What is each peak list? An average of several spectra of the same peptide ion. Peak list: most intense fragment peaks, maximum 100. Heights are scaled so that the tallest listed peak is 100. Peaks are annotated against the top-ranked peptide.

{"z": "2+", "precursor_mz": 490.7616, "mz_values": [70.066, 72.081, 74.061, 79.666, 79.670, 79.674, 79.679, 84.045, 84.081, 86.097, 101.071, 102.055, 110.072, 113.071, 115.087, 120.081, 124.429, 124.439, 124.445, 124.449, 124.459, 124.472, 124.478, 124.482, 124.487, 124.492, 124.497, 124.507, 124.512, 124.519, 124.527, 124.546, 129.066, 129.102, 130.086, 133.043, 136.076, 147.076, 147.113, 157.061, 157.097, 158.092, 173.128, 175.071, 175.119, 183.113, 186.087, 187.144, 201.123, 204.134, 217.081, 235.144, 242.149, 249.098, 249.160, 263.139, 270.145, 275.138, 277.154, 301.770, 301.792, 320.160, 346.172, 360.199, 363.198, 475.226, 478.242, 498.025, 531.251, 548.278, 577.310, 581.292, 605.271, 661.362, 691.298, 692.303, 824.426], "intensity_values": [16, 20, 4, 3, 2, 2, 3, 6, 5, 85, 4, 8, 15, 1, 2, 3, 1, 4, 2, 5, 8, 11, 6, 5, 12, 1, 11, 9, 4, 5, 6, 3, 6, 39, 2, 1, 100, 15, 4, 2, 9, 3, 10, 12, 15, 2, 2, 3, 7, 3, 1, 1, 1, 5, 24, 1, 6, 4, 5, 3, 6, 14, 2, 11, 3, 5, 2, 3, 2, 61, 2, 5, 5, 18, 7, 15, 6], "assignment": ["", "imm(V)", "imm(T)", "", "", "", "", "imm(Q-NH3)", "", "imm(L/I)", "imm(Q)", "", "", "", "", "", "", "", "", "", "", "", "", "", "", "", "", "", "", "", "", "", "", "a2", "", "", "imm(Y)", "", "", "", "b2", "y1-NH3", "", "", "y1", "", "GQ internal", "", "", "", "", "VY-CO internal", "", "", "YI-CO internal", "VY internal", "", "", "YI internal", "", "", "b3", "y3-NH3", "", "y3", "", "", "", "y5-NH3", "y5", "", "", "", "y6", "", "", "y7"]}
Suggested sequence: GVYIGQSTR
Probability correct: 99%
Competing matches: nothing close
Modifications: none | Molecular formula: C42H69N13O14 | Calculated monoisotopic mass: 979.5087 Da | Share of listed intensity explained: 59% | Bond coverage: 5 of 8 | Protein: 2,3,4,5-tetrahydropyridine-2,6-dicarboxylate N-succinyltransferase (dapD, P0A9D8) | Protein positions: 205-213 | Order not fixed by the main ion series: G1-V2, G5-Q6, S7-T8

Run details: Source species: Escherichia coli. Fragmentation type: HCD.